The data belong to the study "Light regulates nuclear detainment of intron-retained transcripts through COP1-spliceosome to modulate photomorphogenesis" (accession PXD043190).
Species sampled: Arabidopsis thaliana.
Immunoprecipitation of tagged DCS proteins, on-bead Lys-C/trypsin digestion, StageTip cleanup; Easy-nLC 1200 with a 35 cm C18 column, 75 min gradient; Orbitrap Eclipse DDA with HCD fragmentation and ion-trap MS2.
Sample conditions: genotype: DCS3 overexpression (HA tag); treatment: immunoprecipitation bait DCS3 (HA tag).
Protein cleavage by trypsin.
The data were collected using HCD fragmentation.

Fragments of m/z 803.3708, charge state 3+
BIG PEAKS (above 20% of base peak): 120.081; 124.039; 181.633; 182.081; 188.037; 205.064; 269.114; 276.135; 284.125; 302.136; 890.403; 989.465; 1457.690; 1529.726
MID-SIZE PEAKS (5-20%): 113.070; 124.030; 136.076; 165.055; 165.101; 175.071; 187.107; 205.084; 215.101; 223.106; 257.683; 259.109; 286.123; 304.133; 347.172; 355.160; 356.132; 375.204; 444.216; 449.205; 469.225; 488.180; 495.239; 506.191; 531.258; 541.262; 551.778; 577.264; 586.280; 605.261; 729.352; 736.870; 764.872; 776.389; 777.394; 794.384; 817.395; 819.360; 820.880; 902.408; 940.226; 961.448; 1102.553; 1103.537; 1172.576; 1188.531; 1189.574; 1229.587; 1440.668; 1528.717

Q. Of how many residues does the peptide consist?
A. A total of 23 residues.

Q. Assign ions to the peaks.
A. y_1 +Y 182.081 | y_2 +S 269.114 | y_4 +LS 469.225 | y_7 +HAV 776.389 | y_11 1172.576 | y_12 +G 1229.587 | y_14 +PM 1457.690 | y_14++ 729.352 | y_15 +A 1528.717 | y_15++ 764.872 | b_2 +GM(ox) 205.064 | b_3 +V 304.133 | b_5 +DS 506.191 | b_6 +V 605.261 | b_3-H2O 286.123 | b_4-CH4SO 355.160 | b_5-H2O 488.180 | b_6-CH4SO 541.262 | b_19-H2O++ 961.448 | a_3 276.135 | a_6 577.264 | internal SS 175.071 | internal SV 187.107 | internal VD 215.101 | internal VDS-H2O 284.125 | internal VDS 302.136 | internal FQA 347.172 | internal VFQ 375.204 | internal DSVF 449.205 | Imm-F 120.081 | Imm-Y 136.076 | y_15 13C 1529.726

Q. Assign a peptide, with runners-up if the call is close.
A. GM(ox)VDSVFQAPMGTGTHHAVLSSY
Est. probability: 0.99

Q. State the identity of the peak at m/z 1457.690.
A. The signal at m/z 1457.690 corresponds to y_14, namely the last 14 residues (PMGTGTHHAVLSSY), charge 1+.